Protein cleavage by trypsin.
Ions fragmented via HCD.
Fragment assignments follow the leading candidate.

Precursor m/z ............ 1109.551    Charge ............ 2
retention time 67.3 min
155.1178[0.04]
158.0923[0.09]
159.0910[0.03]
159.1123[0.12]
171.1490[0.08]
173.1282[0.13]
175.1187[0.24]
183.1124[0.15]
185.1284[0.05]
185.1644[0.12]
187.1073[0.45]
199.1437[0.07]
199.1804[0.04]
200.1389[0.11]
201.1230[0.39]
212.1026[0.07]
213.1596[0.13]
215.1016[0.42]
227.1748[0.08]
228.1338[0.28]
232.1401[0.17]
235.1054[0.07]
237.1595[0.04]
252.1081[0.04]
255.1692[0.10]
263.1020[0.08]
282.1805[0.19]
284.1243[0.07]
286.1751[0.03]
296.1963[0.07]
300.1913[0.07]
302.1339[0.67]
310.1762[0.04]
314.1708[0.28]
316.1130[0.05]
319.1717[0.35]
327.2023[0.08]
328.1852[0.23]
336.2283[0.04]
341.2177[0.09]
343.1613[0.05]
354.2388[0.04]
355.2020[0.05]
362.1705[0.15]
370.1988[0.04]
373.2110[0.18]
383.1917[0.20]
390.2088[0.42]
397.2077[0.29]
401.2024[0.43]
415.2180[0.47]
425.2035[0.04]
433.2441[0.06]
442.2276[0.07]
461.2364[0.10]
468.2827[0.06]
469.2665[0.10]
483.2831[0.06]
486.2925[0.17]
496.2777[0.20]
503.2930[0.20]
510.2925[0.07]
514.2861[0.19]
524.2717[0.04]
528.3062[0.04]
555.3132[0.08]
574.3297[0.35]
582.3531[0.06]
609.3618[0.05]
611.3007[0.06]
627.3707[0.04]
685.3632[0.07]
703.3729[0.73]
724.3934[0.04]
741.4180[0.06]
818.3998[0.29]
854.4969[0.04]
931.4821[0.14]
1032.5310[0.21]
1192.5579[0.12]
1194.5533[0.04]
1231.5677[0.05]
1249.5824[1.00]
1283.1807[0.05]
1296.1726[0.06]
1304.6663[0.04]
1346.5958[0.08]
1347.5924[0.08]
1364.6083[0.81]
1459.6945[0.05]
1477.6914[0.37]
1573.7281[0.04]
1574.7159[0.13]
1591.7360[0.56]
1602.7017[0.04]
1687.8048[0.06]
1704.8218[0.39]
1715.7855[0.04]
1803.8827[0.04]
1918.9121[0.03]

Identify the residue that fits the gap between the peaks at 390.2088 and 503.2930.
Between the peaks lies a gap of 113.0842, matching leucine or isoleucine (L/I), for which the residue mass is 113.0841.

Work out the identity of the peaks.
y(1) +R 175.1187, y(2) +G 232.1401, y(3) +S 319.1717, y(4) +A 390.2088, y(5) +L 503.2930, y(6) +A 574.3297, y(7) +E 703.3729, y(8) +D 818.3998, y(9) +I 931.4821, y(10) +T 1032.5310, y(11) +C[+57.0215] 1192.5579, y(12) +G 1249.5824, y(13) +D 1364.6083, y(14) +L 1477.6914, y(15) +N 1591.7360, y(16) +L 1704.8218, y(17) +V 1803.8827, y(18) +D 1918.9121, b(2) +IS 201.1230, b(3) +V 300.1913, b(4) +D 415.2180, b(5) +V 514.2861, b(6) +L 627.3707, b(7) +N 741.4180, b(8) +L 854.4969, y(1)-NH3 158.0923, y(7)-H2O 685.3632, y(12)-H2O 1231.5677, y(13)-H2O 1346.5958, y(13)-NH3 1347.5924, y(14)-H2O 1459.6945, y(15)-H2O 1573.7281, y(15)-NH3 1574.7159, y(16)-NH3 1687.8048, b(2)-H2O 183.1124, b(3)-H2O 282.1805, b(4)-H2O 397.2077, b(5)-H2O 496.2777, b(6)-H2O 609.3618, b(7)-NH3 724.3934, a(2) 173.1282, a(5) 486.2925, int SV-CO 159.1123, int AL 185.1284, int VL-CO 185.1644, int SV 187.1073, int LN-CO 200.1389, int VL 213.1596, int VD 215.1016, int LN 228.1338, int SVD-H2O 284.1243, int SVD 302.1339, int VDV 314.1708, int DEA 316.1130, int VLN 327.2023, int DVL 328.1852, int LNL 341.2177, int NLD 343.1613, int SVDV 401.2024, int DVLN 442.2276

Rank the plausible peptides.
ISVDVLNLDGC[+57.0215]TIDEALASGR (99%)